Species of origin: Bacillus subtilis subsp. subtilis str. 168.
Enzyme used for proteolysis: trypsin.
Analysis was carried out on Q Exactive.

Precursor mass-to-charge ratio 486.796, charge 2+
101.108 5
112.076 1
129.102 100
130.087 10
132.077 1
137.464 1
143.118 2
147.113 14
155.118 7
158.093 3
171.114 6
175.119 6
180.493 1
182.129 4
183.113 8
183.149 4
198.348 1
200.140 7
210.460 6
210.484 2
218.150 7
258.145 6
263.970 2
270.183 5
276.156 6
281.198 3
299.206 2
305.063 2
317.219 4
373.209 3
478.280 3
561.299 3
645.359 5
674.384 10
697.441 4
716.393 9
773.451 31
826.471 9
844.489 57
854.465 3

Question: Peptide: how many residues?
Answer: A total of 8 residues.

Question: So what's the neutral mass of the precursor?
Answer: 971.577 Da = 2 × (m/z − 1.00728).

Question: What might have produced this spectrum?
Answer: KAVLREEK (confidence 99%)

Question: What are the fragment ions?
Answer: y1-H2O (129.102), y7 (844.489), y6 (773.451), y1 (147.113), y1-NH3 (130.087), y5 (674.384), b7 (826.471), b2-NH3 (183.113), b2 (200.140), y2-H2O (258.145), int(AV) (171.114), y2 (276.156), a1 (101.108), b6 (697.441), b2-H2O (182.129), b3-H2O (281.198), y4 (561.299), parent-NH3^2 (478.280), int(AV-CO) (143.118), b3 (299.206)

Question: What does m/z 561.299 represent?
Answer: The peak at m/z 561.299 is assigned to y4, which represents the last 4 residues (REEK), charge 1+.

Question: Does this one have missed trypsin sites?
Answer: The count is 2, after K1 and R5.